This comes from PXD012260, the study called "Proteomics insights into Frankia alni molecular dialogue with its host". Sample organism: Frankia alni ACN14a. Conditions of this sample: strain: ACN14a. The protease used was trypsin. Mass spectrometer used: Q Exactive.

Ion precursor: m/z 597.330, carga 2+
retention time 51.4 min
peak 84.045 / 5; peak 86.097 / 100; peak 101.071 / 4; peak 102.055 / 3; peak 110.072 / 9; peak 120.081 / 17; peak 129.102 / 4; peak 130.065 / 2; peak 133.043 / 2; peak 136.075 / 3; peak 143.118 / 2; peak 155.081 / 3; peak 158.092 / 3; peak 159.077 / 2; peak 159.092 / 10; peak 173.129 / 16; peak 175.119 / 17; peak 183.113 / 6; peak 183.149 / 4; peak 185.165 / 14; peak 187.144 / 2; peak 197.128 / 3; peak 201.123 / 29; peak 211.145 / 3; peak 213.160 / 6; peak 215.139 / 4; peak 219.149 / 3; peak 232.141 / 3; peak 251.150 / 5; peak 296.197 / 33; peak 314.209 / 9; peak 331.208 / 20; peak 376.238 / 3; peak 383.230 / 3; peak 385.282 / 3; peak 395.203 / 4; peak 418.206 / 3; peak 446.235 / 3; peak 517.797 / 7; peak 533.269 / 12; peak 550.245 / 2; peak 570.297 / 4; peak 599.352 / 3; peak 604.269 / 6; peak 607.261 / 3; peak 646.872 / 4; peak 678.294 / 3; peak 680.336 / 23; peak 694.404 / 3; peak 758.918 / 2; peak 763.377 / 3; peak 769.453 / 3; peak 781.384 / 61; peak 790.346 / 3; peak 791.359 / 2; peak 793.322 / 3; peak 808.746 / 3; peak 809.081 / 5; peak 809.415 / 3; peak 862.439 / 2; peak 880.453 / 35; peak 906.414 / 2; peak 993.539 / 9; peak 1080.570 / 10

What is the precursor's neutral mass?
Evaluating 2 × (m/z − 1.00728) gives 1192.645 Da.

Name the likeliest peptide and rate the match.
  ISIVTFSDVGR | firm, 99%

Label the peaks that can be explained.
imm L/I = 86.10; y7 = 781.38; y8 = 880.45; b3-H2O = 296.20; b2 = 201.12; y6 = 680.34; y3 = 331.21; y1 = 175.12; imm F = 120.08; a2 = 173.13; IV-CO internal = 185.17; y5 = 533.27; y10 = 1080.57; y9 = 993.54; b3 = 314.21; IV internal = 213.16; b2-H2O = 183.11; y4 = 446.24; y2 = 232.14; y7-H2O = 763.38; y1-NH3 = 158.09; y8-H2O = 862.44